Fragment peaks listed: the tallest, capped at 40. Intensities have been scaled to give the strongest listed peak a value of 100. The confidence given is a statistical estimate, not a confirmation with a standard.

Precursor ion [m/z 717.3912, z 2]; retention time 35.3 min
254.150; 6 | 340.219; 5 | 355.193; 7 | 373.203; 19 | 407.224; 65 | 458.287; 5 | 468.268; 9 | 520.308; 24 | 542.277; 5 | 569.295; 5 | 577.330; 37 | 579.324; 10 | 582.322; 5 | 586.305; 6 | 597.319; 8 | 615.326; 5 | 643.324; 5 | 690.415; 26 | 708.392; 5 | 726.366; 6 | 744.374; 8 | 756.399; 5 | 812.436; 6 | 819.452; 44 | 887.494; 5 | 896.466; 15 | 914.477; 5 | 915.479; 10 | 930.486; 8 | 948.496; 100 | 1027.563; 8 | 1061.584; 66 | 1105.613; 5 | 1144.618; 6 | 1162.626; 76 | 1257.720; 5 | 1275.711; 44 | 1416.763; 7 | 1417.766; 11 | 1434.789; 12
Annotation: 407.224 is y3; 520.308 is y4; 577.330 is y5; 690.415 is y6; 819.452 is y7; 948.496 is y8; 1061.584 is y9; 1162.626 is y10; 1275.711 is y11; 373.203 is b4; 615.326 is b6; 744.374 is b7; 914.477 is b9; 1027.563 is b10; 930.486 is y8-18; 1144.618 is y10-18; 1257.720 is y11-18; 254.150 is b3-18; 355.193 is b4-18; 597.319 is b6-18; 726.366 is b7-18; 896.466 is b9-18; 708.392 is precursor-18(2+)
Putative peptide: ASITLEELGLPYK
Estimated probability: 99%
Close rivals: none
PTMs: none
Calculated monoisotopic mass: 1432.7813 Da
Mass error: -9.4 ppm
Backbone bonds with an ion: 9 of 12
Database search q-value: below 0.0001
Protein match: Glutathione S-transferase (PDIGIT_LOCUS6126, A0A9W4UBX3)

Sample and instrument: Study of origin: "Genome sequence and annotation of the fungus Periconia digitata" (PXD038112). The sample comes from Periconia digitata. Sample details: strain: Y3 (CNCM I-4278); material: mycelium. The peptides come from proteins digested with trypsin. These spectra were measured on timsTOF Pro.